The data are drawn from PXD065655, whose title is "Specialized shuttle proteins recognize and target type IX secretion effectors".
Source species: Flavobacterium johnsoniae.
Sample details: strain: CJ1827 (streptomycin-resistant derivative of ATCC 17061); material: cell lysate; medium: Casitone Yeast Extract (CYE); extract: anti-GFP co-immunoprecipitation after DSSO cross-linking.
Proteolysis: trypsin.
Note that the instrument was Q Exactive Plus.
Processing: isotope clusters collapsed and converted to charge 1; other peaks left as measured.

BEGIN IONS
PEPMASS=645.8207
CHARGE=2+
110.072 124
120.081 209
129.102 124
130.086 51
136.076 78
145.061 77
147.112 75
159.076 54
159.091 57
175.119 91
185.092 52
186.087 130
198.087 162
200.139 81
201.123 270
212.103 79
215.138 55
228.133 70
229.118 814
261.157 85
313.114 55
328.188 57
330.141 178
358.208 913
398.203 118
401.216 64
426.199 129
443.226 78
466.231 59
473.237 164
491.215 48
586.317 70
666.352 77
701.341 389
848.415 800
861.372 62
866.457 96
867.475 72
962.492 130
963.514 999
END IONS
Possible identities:
1) GSANIFN[+0.9840]LDPNK [0.99]
Molecular formula: C56H87N15O20
Calculated mass: 1289.6252 Da
Bonds covered: 9 of 11
Source protein: Type IX secretion system membrane protein PorP/SprF (Fjoh_3951, A5FCV6)
Taxon: Flavobacterium johnsoniae
Order taken from the database: G1-S2, A3-N4
Peaks accounted for:
| m/z | ion |
|---|---|
| 358.208 | y(3) |
| 229.118 | int N[+0.9840]L |
| 848.415 | y(7) |
| 701.341 | y(6) |
| 201.123 | int N[+0.9840]L-28 |
| 120.081 | immonium F |
| 330.141 | b(4) |
| 473.237 | y(4) |
| 198.087 | b(3)-18 |
| 186.087 | int AN |
| 426.199 | b(5)-17 |
| 129.102 | y(1)-18 |
| 261.157 | y(2) |
| 200.139 | int NI-28 |
| 212.103 | int PN |
| 443.226 | b(5) |
| 145.061 | b(2) |
| 147.112 | y(1) |
| 228.133 | int NI |
| 586.317 | y(5) |
| 313.114 | b(4)-17 |
| 159.076 | int SA |
| 130.086 | y(1)-17 |
| 491.215 | int FN[+0.9840]LD |